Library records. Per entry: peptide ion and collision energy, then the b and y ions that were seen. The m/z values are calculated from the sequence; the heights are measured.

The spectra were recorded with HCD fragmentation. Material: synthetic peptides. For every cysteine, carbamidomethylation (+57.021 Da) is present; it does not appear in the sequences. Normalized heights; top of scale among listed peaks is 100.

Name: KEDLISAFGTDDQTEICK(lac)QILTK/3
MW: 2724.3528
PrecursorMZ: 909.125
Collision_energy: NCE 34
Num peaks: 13
147.113 100 y1
248.160 64 y2
258.145 62 b2
361.245 58 y3
373.172 25 b3
474.329 41 y4
599.340 32 b5
686.372 36 b6
757.409 43 b7
802.503 31 y6
904.477 31 b8
1177.101 30 y20 2+
1234.615 29 y21 2+

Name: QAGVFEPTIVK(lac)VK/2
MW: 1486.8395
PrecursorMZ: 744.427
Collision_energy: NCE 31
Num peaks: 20
147.113 29 y1
200.103 66 b2
246.181 12 y2
257.124 92 b3
356.193 18 b4
428.779 12 y7 2+
446.297 44 y3
503.261 5 b5
545.366 37 y4
616.368 4 y10 2+
632.304 12 b6
658.450 21 y5
729.357 2 b7
759.497 7 y6
856.550 100 y7
985.593 26 y8
1132.661 53 y9
1231.730 9 y10
1288.751 23 y11
1359.788 5 y12

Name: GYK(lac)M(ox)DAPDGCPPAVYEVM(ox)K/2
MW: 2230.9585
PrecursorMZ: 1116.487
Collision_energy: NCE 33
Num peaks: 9
147.113 17 y1
294.148 33 y2
393.217 15 y3
421.208 82 b3
522.259 20 y4
568.244 18 b4
683.271 17 b5
685.323 23 y5
1049.534 100 y9

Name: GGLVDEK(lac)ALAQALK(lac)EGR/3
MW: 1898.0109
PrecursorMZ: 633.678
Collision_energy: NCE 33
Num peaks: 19
115.050 3 b2
175.119 47 y1
228.134 54 b3
232.140 32 y2
281.153 7 y4 2+
327.203 7 b4
337.695 11 y5 2+
361.183 40 y3
561.299 80 y4
674.383 78 y5
745.420 100 y6
771.388 14 b7
842.425 45 b8
873.479 64 y7
944.516 56 y8
955.509 14 b9
1026.547 7 b10
1057.600 19 y9
1128.637 17 y10

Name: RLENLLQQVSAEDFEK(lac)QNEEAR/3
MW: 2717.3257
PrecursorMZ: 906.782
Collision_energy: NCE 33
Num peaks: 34
175.119 49 y1
246.156 34 y2
313.685 4 b5 2+
370.227 17 b6 2+
375.199 21 y3
399.235 4 b3
434.256 14 b7 2+
473.733 7 y7 2+
498.285 11 b8 2+
504.241 14 y4
513.278 17 b4
547.819 8 b9 2+
591.336 5 b10 2+
618.284 48 y5
626.362 58 b5
739.446 100 b6
746.343 59 y6
867.505 76 b7
946.459 64 y7
995.563 62 b8
1075.501 44 y8
1094.632 39 b9
1181.664 13 b10
1222.570 43 y9
1252.701 10 b11
1337.597 40 y10
1381.743 12 b12
1466.639 25 y11
1496.770 23 b13
1537.677 19 y12
1624.708 41 y13
1643.839 5 b14
1723.777 6 y14
1772.881 13 b15